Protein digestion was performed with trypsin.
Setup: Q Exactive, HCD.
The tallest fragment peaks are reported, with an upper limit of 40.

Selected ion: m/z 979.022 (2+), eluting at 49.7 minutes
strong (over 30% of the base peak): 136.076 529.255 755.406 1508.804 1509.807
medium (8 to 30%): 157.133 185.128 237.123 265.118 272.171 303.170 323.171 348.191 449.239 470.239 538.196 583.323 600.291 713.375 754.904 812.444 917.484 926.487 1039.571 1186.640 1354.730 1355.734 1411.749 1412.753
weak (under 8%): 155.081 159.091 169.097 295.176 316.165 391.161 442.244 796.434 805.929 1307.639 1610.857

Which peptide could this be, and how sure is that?
AIYTPGPAFLNVLAPC(+57.02)PR
Estimated confidence: 0.99

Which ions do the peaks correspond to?
136.076 Y immonium; 155.081 int(PG); 157.133 a2; 169.097 int(PA); 185.128 b2; 237.123 int(YT-CO); 265.118 int(YT); 272.171 y2; 316.165 int(PAF); 323.171 int(PGPA); 348.191 b3; 449.239 b4; 470.239 int(PGPAF); 529.255 y4; 583.323 int(PGPAFL); 600.291 y5; 713.375 y6; 754.904 y14^2; 755.406 y14^2 iso1; 812.444 y7; 926.487 y8; 1039.571 y9; 1186.640 y10; 1354.730 y12; 1355.734 y12 iso1; 1411.749 y13; 1412.753 y13 iso1; 1508.804 y14; 1509.807 y14 iso1

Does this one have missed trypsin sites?
The peptide contains none.

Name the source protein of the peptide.
Thiamine pyrophosphate TPP-binding domain-containing protein (Cthe_2393, A3DI16, Acetivibrio thermocellus), residues 207 to 224.

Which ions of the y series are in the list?
y2, y4, y5, y6, y7, y8, y9, y10, y12, y13 and y14.